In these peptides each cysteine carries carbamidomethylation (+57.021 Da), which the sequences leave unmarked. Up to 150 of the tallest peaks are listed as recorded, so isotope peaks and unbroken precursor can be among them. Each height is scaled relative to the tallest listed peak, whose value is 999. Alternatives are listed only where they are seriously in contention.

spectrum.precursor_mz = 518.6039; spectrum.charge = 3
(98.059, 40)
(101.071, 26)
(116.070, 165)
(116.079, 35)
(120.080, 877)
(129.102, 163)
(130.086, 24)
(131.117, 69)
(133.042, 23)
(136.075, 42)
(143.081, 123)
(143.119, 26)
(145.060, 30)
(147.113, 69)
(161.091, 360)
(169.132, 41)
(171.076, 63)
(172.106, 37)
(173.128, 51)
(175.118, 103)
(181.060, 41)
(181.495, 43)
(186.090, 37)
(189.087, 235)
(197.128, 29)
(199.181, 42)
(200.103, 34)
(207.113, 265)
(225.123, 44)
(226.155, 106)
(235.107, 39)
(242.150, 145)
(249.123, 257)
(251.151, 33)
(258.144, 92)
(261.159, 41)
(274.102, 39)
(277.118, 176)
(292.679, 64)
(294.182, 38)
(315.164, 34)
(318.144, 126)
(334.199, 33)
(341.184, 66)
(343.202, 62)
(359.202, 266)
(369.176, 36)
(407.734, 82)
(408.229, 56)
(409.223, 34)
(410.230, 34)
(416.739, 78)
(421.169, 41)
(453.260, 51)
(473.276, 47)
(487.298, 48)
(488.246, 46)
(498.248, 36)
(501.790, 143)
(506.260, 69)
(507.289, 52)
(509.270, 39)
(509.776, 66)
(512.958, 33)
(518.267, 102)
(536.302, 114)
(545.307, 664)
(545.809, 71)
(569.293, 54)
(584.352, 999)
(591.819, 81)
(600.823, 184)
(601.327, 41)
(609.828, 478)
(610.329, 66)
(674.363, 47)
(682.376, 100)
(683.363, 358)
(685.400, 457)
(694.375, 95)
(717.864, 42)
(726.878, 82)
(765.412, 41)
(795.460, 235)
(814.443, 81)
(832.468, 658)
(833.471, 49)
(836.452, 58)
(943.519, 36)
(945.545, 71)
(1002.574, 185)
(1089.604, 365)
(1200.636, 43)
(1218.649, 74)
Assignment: TSFESGLFTPKPSR
ID confidence: 99%
Formula: C70H108N18O22
Calculated mass: 1552.7886 Da
Precursor error: +0.8 ppm
Source protein: Uncharacterized protein (TGME49_229640, S8F075)
Neutral mass: 1552.790 Da
Annotated peaks: 120.080 is imm. F; 145.060 is int. SG; 161.091 is a_2; 171.076 is b_2-H2O; 175.118 is y_1; 189.087 is b_2; 207.113 is int. SF-CO; 226.155 is int. PK; 235.107 is int. SF; 249.123 is int. FT; 258.144 is int. SGL; 261.159 is int. LF; 274.102 is int. ESG; 277.118 is int. FE; 292.679 is y_5²⁺; 318.144 is b_3-H2O; 334.199 is y_6-H2O²⁺; 343.202 is y_6²⁺; 359.202 is y_3; 407.734 is y_7-H2O²⁺; 408.229 is y_7-NH3²⁺; 416.739 is y_7²⁺; 421.169 is int. FESG; 473.276 is y_8²⁺; 487.298 is y_4; 501.790 is y_9²⁺; 536.302 is y_10-H2O²⁺; 545.307 is y_10²⁺; 545.809 is y_10²⁺ 13C; 584.352 is y_5; 600.823 is y_11-H2O²⁺; 601.327 is y_11-H2O²⁺ 13C; 609.828 is y_11²⁺; 610.329 is y_11²⁺ 13C; 674.363 is y_12-H2O²⁺; 683.363 is y_12²⁺; 685.400 is y_6; 726.878 is y_13²⁺; 832.468 is y_7; 833.471 is y_7 13C; 945.545 is y_8; 1002.574 is y_9; 1089.604 is y_10; 1200.636 is y_11-H2O; 1218.649 is y_11

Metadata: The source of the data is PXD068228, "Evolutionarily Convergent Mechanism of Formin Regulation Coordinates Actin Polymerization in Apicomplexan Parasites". Sample: Toxoplasma gondii ME49. The sample: strain: ME49; extract: in-gel tryptic digest. The proteins had been digested by trypsin. Mass spectrometer used: Orbitrap Eclipse.